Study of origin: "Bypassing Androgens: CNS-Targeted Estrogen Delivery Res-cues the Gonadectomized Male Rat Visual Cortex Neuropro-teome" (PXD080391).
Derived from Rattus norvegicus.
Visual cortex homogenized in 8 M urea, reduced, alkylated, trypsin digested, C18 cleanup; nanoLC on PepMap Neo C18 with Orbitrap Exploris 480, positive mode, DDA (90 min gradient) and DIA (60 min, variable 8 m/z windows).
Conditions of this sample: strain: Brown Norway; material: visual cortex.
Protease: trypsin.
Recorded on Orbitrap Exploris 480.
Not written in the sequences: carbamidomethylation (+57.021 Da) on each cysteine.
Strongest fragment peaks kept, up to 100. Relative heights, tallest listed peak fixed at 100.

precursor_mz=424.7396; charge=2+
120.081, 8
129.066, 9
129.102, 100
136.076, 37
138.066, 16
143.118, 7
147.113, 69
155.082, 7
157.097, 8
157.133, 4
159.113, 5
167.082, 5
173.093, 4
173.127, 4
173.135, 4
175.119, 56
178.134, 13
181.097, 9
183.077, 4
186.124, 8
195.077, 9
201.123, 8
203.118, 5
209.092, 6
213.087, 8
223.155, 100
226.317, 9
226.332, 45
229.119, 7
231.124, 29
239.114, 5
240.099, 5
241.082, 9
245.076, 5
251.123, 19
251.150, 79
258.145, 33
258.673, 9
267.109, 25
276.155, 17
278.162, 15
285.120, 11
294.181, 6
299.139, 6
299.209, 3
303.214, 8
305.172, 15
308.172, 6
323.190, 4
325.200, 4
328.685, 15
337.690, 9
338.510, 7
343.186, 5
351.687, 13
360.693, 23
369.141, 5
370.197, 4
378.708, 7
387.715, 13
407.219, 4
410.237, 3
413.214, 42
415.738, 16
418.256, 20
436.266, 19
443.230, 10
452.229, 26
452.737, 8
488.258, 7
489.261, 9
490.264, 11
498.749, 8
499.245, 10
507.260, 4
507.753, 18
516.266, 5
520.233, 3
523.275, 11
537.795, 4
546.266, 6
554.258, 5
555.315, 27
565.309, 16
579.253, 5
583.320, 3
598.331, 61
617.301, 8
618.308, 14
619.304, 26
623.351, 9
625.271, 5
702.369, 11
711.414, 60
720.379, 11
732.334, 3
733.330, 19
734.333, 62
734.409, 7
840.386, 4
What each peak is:
* 147.113 = y1
* 276.155 = y2
* 413.214 = y3
* 598.331 = y5
* 711.414 = y6
* 251.150 = b2
* 308.172 = b3
* 436.266 = b4
* 702.369 = b6
* 351.687 = b6++
* 129.102 = y1-H2O
* 258.145 = y2-H2O
* 418.256 = b4-H2O
* 555.315 = b5-H2O
* 278.162 = b5-H2O++
* 223.155 = a2
* 415.738 = precursor-H2O++
* 299.209 = int(LGK)
ID: HLGKHEK (99%)
Monoisotopic mass: 847.4664 Da; Precursor error: -2.1 ppm; Intensity explained: 44%; Bond coverage: 6 of 6; Protein match: Creatine kinase B-type (Ckb, P07335); Measured neutral mass: 847.465 Da; Specificity: one end was not made by the enzyme; Order not shown by the fragments: none